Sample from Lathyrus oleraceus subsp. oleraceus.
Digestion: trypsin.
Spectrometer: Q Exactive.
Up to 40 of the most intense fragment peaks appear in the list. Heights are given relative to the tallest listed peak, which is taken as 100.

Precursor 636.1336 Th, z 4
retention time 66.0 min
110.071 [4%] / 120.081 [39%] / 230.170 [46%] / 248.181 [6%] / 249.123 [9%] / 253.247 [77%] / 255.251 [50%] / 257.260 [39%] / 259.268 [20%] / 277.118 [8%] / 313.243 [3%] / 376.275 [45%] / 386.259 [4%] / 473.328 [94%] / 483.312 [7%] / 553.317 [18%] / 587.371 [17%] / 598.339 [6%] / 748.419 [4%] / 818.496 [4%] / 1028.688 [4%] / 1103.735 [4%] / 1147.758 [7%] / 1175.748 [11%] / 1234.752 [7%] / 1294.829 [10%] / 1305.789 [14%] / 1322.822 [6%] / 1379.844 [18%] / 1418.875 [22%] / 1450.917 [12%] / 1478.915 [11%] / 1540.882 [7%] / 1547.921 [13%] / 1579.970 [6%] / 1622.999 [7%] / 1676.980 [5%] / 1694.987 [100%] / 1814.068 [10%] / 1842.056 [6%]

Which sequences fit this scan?
FELAK[+229.1629]K[+229.1629]FGVTDFINPK[+229.1629]
Probability: 99%

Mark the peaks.
immonium F at 120.081 | intact tag at 230.170 | a(2) at 249.123 | b(2) at 277.118 | y(1) at 376.275 | y(2) at 473.328 | y(3) at 587.371 | b(5) at 818.496 | a(6) at 1147.758 | b(6) at 1175.748 | a(7) at 1294.829 | b(7)-NH3 at 1305.789 | b(7) at 1322.822 | b(8) at 1379.844 | a(9) at 1450.917 | b(9) at 1478.915 | b(10) at 1579.970 | b(11)-H2O at 1676.980 | b(11) at 1694.987 | a(12) at 1814.068 | b(12) at 1842.056

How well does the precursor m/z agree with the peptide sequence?
Compared with the calculated m/z (636.1317), the error amounts to +3.1 ppm.

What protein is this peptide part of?
Alcohol dehydrogenase 1 (KIW84_052486, A0A9D5AHH6, Pisum sativum), residues 234 to 249.

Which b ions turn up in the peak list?
b2, b5, b6, b7, b8, b9, b10, b11 and b12.

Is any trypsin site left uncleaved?
The number of missed sites is 2: after K5 and K6.